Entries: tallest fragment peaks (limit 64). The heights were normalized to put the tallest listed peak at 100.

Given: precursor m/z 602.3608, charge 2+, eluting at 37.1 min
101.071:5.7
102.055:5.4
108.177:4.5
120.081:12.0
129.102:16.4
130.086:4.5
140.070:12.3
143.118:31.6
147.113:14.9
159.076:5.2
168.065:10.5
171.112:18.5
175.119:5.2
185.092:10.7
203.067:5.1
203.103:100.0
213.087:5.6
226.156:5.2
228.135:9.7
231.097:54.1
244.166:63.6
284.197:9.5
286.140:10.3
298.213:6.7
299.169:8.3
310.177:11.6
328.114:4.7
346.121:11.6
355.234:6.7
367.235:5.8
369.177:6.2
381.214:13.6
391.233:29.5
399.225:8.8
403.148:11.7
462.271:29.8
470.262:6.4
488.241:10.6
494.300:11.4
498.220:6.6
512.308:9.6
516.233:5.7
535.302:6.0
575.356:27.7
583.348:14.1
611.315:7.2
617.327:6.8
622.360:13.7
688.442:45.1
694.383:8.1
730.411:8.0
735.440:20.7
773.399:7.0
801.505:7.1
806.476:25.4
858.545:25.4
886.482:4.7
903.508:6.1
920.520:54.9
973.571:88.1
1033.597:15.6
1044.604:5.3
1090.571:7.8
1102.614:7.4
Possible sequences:
1) GIINALQLAYK, probability 99%
Modified residues: none
Calculated monoisotopic mass: 1202.7023 Da
Intensity explained: 27%
Backbone bonds with an ion: 9 of 10
Species: Cellulophaga lytica
Precursor neutral mass: 1202.707 Da
Order taken from the database: G1-I2
Assigned peaks: 101.071 (Imm-Q); 129.102 (y1-H2O); 130.086 (y1-NH3); 143.118 (a2); 147.113 (y1); 171.112 (b2); 284.197 (b3); 299.169 (internal-INA); 310.177 (y2); 355.234 (internal-LQL); 381.214 (y3); 494.300 (y4); 622.360 (y5); 735.440 (y6); 806.476 (y7); 920.520 (y8); 1033.597 (y9)
Probably co-isolated: TEDGLLIAFPK [z=2] - 231.097 (b2); 244.166 (y2); 391.233 (y3); 403.148 (b4); 462.271 (y4); 516.233 (b5); 575.356 (y5); 688.442 (y6); 858.545 (y8); 973.571 (y9); 1102.614 (y10)

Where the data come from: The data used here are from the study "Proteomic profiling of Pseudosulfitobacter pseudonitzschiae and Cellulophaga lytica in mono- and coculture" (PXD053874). The study's record names Cellulophaga lytica and Pseudosulfitobacter pseudonitzschiae. Experimental condition: material: cells from agar colonies; medium: RMAR agar (1.2% agar). The digesting enzyme was trypsin. Spectra from Orbitrap Exploris 480, fragmentation method HCD.